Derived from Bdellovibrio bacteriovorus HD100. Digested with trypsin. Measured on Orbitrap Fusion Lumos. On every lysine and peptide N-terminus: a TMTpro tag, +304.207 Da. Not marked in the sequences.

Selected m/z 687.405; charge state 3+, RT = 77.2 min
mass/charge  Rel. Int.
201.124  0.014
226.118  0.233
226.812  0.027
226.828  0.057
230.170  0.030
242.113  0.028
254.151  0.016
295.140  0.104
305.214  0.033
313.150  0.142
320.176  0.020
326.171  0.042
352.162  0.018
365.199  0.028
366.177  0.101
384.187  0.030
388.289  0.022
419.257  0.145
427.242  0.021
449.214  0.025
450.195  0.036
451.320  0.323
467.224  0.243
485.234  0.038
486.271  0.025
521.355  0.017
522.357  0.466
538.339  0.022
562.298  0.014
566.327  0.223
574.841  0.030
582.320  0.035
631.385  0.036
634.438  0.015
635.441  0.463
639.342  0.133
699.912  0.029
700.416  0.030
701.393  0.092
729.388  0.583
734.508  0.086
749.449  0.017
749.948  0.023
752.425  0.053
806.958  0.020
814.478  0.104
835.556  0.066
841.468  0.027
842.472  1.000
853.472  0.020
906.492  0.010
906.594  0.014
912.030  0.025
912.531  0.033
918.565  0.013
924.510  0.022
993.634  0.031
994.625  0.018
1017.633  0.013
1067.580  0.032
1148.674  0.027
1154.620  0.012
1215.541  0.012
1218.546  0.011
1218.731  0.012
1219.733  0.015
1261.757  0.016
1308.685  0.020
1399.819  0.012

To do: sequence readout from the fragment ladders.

With a charge of 3+, the precursor at m/z 687.405 amounts to 2059.193 Da as a neutral molecule.

y fragments, read from the C-terminus, starting with one water and one proton (19.018):
y1 451.320: +432.302 = K(+304.21)
y2 522.357: +71.037 = A
y3 635.441: +113.084 = L/I
y4 734.508: +99.067 = V
y5 835.556: +101.048 = T
y6 906.594: +71.038 = A
y7 993.634: +87.040 = S
y9 1218.731: +225.097 = a mass that would fit P + Q
Delta (MH+ - last y): 841.47 = an unread stretch

We read the b series from the N-terminus, starting from a proton (1.007):
b1 419.257: +418.250 = N with the terminal +304.21
b2 566.327: +147.070 = F
b3 729.388: +163.061 = Y
b4 842.472: +113.084 = L/I
b6 1067.580: +225.108 = a mass that would fit P + Q
b7 1154.620: +87.040 = S

Combined: NFYL<gap 225.108>SATVLAK. These steps give only the mass of each gap. Any L could be I.

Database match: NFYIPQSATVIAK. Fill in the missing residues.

225.108 Da is PQ, whose residues add up to 225.111.
Total: 2059.196 Da calculated, 2059.193 Da from the precursor.

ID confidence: secure, 99%
Fragment ions: y1 (451.320), y2 (522.357), y3 (635.441), y4 (734.508), y5 (835.556), y6 (906.594), y7 (993.634), y9 (1218.731), b1 (419.257), b2 (566.327), b3 (729.388), b4 (842.472), b6 (1067.580), b7 (1154.620), b9-H2O (1308.685), a3 (701.393), a4 (814.478), int TV (201.124), int PQ (226.118), int PQS-H2O (295.140), int PQS (313.150), int PQSA (384.187), int PQSAT (485.234), tag ion (305.214), y9 isotope (1219.733)
Further peaks fit a co-eluting peptide: NYGITAPIDVHLMVKPVDR (4+, m/z 687.39): b2 (582.320), b3 (639.342), b4 (752.425), b5 (853.472), y5 (918.565), b6 (924.510), y6 (1017.633), y7 (1148.674), y8 (1261.757)